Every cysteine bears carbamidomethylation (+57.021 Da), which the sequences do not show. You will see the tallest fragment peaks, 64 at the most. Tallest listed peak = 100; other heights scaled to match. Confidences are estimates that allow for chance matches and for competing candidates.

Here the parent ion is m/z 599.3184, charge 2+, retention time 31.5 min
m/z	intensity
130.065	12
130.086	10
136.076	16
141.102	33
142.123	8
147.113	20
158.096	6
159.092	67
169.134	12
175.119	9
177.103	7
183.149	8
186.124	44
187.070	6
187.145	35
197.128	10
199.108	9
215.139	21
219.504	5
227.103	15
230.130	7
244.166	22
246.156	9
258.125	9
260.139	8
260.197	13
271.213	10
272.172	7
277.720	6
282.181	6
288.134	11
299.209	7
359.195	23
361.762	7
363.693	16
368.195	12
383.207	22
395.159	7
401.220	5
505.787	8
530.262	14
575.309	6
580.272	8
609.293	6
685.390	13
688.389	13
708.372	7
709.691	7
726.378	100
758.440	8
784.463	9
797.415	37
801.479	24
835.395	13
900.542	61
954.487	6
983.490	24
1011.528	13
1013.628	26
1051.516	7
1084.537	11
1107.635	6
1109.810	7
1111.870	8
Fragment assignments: 130.086 [y1-NH3], 147.113 [y1], 159.092 [imm. W], 187.145 [a2], 197.128 [b2-H2O], 215.139 [b2], 230.130 [int. WA-CO], 258.125 [int. WA], 260.139 [int. TW-CO], 288.134 [int. TW], 359.195 [y3], 363.693 [y7^2+], 368.195 [int. PVGN], 383.207 [b3-H2O], 401.220 [b3], 530.262 [y5], 580.272 [int. PVGNPD], 708.372 [y7-H2O], 726.378 [y7], 797.415 [y8], 983.490 [y9], 1051.516 [b10], 1084.537 [y10]
Proposed peptide: ITWAPVGNPDK (very high, 99%)
Formula: C55H84N14O16
Theoretical neutral mass: 1196.6190 Da
Mass error: +2.7 ppm
Matched intensity: 48%
Cleavages seen: 7 of 10
Protein match: Collagen alpha-1(XII) chain (Col12a1, Q60847)
Organism: Mus musculus
Neutral mass: 1196.622 Da

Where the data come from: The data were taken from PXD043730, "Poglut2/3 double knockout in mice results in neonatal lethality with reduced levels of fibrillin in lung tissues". Material from Mus musculus was analysed. Peptides were generated by digestion with trypsin. Precursors were fragmented using HCD; instrument: Q Exactive.